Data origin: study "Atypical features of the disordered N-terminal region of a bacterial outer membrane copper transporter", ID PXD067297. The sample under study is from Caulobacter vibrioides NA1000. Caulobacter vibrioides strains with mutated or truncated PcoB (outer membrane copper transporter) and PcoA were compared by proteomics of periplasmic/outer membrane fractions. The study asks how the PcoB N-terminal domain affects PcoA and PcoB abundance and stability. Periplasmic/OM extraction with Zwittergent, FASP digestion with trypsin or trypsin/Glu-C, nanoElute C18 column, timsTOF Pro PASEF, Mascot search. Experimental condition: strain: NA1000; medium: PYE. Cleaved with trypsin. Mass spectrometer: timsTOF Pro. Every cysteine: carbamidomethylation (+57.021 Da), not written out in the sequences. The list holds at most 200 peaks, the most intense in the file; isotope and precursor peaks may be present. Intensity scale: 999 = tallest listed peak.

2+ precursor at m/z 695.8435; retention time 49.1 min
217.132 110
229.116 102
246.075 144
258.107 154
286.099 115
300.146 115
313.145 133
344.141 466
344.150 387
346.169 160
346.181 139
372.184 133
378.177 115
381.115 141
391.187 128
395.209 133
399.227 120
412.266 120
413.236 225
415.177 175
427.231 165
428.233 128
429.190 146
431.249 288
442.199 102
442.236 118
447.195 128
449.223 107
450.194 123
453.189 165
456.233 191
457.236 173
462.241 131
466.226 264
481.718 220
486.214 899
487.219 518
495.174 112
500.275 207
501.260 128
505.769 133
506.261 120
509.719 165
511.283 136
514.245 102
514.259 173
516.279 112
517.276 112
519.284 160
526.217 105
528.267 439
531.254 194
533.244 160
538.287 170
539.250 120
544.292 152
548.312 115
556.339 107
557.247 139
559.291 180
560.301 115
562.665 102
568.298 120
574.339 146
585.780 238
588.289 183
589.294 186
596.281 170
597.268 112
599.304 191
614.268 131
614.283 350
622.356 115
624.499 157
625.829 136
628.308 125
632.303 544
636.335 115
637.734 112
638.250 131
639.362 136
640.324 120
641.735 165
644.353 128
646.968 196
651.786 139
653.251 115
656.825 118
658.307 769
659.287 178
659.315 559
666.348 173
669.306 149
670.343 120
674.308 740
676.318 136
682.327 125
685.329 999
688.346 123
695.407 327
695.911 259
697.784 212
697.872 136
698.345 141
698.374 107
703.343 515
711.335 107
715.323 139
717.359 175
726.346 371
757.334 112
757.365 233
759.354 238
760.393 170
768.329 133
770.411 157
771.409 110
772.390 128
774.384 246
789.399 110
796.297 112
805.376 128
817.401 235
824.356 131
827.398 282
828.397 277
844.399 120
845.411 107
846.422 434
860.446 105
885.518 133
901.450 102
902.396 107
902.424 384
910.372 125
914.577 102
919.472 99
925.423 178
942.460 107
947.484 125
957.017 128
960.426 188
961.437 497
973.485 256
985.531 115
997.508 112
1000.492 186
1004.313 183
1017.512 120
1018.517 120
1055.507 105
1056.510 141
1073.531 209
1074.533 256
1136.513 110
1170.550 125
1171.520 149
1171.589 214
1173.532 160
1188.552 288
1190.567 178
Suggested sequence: ANTPFTAAADIDLA (confident, 99%)
Chemical formula: C61H95N15O22
Monoisotopic mass: 1389.6776 Da
Precursor error: -3.7 ppm
From protein: S-layer protein (rsaA, P35828)
Residues: 178-191
Order taken from the database: A1-F5, A9-D10, L13-A14
Ion assignments:
| m/z | ion |
|---|---|
| 685.329 | b7-H2O |
| 632.303 | b6 |
| 703.343 | b7 |
| 528.267 | y5-H2O |
| 614.283 | b6-H2O |
| 431.249 | y4 |
| 1188.552 | b12 |
| 827.398 | b9-H2O |
| 828.397 | b9-H2O iso1 |
| 1074.533 | b11 iso1 |
| 774.384 | b8 |
| 757.365 | b8-NH3 |
| 413.236 | y4-H2O |
| 1073.531 | b11 |
| 531.254 | b5 |
| 599.304 | y6-H2O |
| 960.426 | b10 |
| 559.291 | internal PFTAAA |
| 258.107 | internal AAD |
| 1171.520 | b12-NH3 |
| 1056.510 | b11-NH3 |
| 1170.550 | b12-H2O |
| 688.346 | y7 |
| 670.343 | y7-H2O |
| 860.446 | y9 |
| 1055.507 | b11-H2O |